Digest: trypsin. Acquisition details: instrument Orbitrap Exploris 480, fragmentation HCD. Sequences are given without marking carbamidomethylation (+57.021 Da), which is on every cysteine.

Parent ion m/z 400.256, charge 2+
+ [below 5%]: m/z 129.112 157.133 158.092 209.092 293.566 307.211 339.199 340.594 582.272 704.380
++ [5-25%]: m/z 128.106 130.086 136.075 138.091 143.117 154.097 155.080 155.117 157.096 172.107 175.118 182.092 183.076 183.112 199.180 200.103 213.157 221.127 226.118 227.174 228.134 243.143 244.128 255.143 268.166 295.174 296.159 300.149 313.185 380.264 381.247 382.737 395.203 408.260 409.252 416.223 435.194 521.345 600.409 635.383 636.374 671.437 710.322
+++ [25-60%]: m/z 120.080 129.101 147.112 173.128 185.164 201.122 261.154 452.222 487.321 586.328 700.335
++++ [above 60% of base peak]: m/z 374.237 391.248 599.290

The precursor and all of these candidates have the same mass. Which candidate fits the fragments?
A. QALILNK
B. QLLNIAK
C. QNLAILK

Pick A, QALILNK.

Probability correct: 99%
Ion assignments: prec-H2O^2 391.248, y3 374.237, y1-H2O 129.101, y2 261.154, y4 487.321, y1 147.112, b4-H2O 408.260, y5 600.409, b3-H2O 295.174, a2 172.107, y2-NH3 244.128, b2-H2O 182.092, y1-NH3 130.086, b2 200.103, b5-H2O 521.345, b6-NH3 636.374, b2-NH3 183.076, b3-NH3 296.159, b3 313.185, y6 671.437, y2-H2O 243.143, b6-H2O 635.383